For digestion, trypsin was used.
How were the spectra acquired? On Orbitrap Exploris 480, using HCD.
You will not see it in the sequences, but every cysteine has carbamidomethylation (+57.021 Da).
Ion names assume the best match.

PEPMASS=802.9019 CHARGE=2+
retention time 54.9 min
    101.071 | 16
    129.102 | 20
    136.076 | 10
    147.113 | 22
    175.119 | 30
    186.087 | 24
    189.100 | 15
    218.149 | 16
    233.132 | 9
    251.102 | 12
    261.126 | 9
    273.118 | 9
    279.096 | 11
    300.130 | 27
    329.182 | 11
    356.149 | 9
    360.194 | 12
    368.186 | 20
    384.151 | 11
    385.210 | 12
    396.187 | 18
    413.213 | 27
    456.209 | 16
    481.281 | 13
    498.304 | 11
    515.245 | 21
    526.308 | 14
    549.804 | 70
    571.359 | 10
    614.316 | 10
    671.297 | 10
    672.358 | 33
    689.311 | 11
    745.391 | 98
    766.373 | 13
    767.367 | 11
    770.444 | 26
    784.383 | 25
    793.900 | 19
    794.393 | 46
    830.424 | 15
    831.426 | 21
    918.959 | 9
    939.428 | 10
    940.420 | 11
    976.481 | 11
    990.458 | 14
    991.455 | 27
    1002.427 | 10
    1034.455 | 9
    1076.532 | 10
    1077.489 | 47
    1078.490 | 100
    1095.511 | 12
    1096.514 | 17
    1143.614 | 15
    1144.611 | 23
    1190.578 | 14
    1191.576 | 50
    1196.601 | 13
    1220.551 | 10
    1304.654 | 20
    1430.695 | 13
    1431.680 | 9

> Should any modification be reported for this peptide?
None to report.

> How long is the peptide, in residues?
13 amino acid residues.

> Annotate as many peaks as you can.
175.119	y1
571.359	y5
549.804	y9^2
745.391	y12^2
279.096	b2
1034.455	b8
1220.551	b10
1430.695	b12
1196.601	y10-NH3
251.102	a2
793.900	prec-H2O^2
794.393	prec-NH3^2
101.071	immonium Q
136.076	immonium Y

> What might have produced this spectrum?
DYIDQNREVSPLR [95%]